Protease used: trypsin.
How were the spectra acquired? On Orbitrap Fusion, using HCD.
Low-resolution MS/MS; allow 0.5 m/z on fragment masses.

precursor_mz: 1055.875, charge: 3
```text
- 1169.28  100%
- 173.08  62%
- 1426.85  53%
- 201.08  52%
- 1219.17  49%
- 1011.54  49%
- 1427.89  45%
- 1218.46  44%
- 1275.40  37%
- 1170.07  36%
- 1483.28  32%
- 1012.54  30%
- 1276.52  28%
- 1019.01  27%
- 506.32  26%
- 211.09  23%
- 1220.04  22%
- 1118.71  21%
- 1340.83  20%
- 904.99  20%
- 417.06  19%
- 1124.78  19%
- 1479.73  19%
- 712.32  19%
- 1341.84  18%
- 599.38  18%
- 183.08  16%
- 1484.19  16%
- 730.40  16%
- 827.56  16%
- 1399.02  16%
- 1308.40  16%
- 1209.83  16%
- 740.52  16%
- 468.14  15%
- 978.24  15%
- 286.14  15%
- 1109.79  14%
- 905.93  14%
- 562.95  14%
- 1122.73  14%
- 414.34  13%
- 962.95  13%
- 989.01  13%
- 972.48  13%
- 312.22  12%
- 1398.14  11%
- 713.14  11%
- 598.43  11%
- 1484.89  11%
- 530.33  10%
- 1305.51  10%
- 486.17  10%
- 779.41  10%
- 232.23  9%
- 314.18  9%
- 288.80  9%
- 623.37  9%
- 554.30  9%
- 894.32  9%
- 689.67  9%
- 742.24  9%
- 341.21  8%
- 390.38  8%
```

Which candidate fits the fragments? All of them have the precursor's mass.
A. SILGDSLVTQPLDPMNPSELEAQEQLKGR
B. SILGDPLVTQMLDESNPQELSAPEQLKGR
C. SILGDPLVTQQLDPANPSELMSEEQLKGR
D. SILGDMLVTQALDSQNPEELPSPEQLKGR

Candidate D.

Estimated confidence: firm, 99%
Peak identities: y2 at 232.23, y7 at 827.56, y7 2+ at 414.34, y9 at 1011.54, y9 2+ at 506.32, y10 at 1124.78, y10 2+ at 562.95, y13 at 1479.73, y16 2+ at 904.99, y17 2+ at 962.95, y18 2+ at 1019.01, y20 2+ at 1118.71, y21 2+ at 1169.28, y23 2+ at 1275.40, y24 2+ at 1340.83, y24 3+ at 894.32, y25 2+ at 1398.14, y26 2+ at 1426.85, y27 2+ at 1483.28, b2 at 201.08, b3 at 314.18, b5 at 486.17, b2-H2O at 183.08, b5-H2O at 468.14, a2 at 173.08, a3 at 286.14, b7-H2O or y6-H2O at 712.32, y6 or b7 at 730.40, b23-H2O 2+ or y22-H2O 2+ at 1209.83, y22 2+ or b23 2+ at 1218.46, y9 M+1 at 1012.54